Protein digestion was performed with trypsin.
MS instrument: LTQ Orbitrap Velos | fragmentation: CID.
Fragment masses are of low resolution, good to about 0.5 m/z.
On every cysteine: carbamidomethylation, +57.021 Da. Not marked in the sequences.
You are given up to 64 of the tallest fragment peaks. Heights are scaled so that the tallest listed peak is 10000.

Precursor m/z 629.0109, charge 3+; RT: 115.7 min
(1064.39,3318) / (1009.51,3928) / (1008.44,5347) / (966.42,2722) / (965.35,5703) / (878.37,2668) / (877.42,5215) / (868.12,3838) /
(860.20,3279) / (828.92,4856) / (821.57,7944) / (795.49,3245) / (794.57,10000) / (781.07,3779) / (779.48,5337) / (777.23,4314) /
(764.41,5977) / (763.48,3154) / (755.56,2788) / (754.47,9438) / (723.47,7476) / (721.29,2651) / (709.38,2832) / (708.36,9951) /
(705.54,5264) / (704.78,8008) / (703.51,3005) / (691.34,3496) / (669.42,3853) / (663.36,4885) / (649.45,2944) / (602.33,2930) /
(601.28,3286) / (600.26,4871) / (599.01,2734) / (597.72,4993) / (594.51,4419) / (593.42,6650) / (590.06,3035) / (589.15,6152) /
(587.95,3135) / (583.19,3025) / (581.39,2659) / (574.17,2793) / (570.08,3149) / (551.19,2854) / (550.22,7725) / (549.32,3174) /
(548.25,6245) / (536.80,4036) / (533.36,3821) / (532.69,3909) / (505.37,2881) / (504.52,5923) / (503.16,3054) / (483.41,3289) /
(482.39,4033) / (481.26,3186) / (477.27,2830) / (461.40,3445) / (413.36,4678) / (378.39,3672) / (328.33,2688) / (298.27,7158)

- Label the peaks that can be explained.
  m/z 794.57: b13^2+
m/z 550.22: y4
m/z 298.27: y2
m/z 764.41: y6
m/z 1008.44: y8
m/z 779.48: y12^2+
m/z 877.42: b7
m/z 597.72: y9^2+
m/z 663.36: y5
m/z 828.92: y13^2+
m/z 413.36: y3
m/z 1009.51: y8 isotope
m/z 691.34: b6
m/z 551.19: y4 isotope
m/z 328.33: b3
m/z 878.37: b7 isotope

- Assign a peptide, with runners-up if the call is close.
  #1 NNVLHLWPFTIHDLR[Label:13C(6)15N(4)] | secure, 99%

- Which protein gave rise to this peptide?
  [F-actin]-monooxygenase MICAL2 (MICAL2, O94851), residues 124 to 138 (not unique: other genes encoding it, 1).

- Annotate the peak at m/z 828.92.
  m/z 828.92 is due to y13^2+, that is, the last 13 residues (VLHLWPFTIHDLR), charge 2+.

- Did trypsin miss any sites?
  Missed sites: 0.